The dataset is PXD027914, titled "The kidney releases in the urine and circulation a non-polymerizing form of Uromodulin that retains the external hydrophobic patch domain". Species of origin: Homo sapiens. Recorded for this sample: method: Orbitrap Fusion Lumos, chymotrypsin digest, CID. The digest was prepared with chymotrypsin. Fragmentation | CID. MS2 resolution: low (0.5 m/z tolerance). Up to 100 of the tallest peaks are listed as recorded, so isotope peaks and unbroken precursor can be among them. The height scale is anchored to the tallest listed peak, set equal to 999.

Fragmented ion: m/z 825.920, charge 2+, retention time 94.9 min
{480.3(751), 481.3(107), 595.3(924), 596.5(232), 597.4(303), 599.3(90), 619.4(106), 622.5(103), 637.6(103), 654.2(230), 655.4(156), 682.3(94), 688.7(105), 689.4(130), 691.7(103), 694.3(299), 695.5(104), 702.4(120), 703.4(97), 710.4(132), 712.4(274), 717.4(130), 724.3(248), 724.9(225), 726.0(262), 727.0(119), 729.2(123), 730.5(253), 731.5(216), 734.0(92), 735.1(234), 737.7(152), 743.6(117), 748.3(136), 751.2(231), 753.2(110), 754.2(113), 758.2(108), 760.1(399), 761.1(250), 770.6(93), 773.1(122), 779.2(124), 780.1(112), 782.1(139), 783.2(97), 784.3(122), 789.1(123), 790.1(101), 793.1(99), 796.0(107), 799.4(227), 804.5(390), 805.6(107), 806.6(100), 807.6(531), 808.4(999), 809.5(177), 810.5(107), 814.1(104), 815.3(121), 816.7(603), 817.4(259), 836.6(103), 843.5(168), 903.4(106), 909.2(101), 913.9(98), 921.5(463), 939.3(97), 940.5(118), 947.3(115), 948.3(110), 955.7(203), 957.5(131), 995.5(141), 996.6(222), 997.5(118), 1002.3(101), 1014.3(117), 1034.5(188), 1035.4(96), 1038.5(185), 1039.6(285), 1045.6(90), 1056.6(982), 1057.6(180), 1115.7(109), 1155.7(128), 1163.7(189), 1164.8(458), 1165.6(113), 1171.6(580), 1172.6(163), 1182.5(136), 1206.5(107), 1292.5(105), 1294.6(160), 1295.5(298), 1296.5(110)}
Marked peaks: 480.3 = y4, 595.3 = y5 +D, 694.3 = y6 +V, 808.4 = y7 +N, 921.5 = y8 +L, 1163.7 = y10 +EI, 730.5 = b7, 843.5 = b8 +L, 957.5 = b9 +N, 1056.6 = b10 +V, 1171.6 = b11 +D, 599.3 = b6-H2O, 712.4 = b7-H2O, 940.5 = b9-NH3, 1038.5 = b10-H2O, 1039.6 = b10-NH3, 816.7 = p-H2O++, 481.3 = y4 iso1, 596.5 = y5 iso1, 695.5 = y6 iso1, 809.5 = y7 iso1, 1057.6 = b10 iso1, 1172.6 = b11 iso1
Call: TGTVEEILNVDPVQH
Estimated confidence: near certain
PTMs: none
Chemical formula: C71H115N19O26
Monoisotopic mass: 1649.8261 Da
Matched intensity: 41%
Bond coverage: 6 of 14
Source protein: Agrin (AGRN, O00468)
Neutral mass: 1649.825 Da
Termini: one end was not made by the enzyme